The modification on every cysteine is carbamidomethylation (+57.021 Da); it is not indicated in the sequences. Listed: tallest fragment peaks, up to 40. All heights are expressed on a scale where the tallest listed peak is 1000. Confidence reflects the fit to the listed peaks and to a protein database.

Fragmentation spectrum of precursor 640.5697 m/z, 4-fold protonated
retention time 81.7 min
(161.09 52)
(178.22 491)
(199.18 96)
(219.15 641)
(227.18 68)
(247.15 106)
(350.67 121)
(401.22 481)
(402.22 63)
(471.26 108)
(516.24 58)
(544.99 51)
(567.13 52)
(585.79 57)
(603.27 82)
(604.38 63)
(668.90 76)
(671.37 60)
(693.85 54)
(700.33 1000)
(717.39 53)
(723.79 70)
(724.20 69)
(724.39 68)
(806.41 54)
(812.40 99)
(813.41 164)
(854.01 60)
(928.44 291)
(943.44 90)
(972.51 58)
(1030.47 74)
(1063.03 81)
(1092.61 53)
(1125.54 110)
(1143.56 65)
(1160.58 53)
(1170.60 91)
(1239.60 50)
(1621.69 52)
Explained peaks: 700.33: y6 | 219.15: a2 | 401.22: y3 | 928.44: y8 | 813.41: y7 | 350.67: y6 2+ | 471.26: internal-LK[GG]D | 247.15: b2 | 603.27: y5 | 1063.03: y17 2+ | 516.24: y4 | 585.79: y9 2+
Suggested sequence: FVSTPFHEIMSLK[GG]DLPSDPER (good)
PTMs: a diglycine remnant of ubiquitin on K13
Elemental formula: C114H175N29O36S
From protein: Mitotic checkpoint serine/threonine-protein kinase BUB1 beta (BUB1B, O60566)
Location: 617-637
Organism: Homo sapiens
Observed mass: 2558.250 Da
Residues the ladder does not order: F1-V2, S3-T4, P5-L12, P19-R21

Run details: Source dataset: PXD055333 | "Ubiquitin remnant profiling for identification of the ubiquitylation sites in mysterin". The sample originates from Homo sapiens. The sample: strain: HEK293T; material: cells; genotype: mysterin RING finger mutant (H4014N) overexpression; extract: K-ε-GG ubiquitin remnant peptide enrichment. Digestion protease: trypsin. The peptide ions were fragmented by HCD; the mass spectrometer was Orbitrap Fusion Lumos.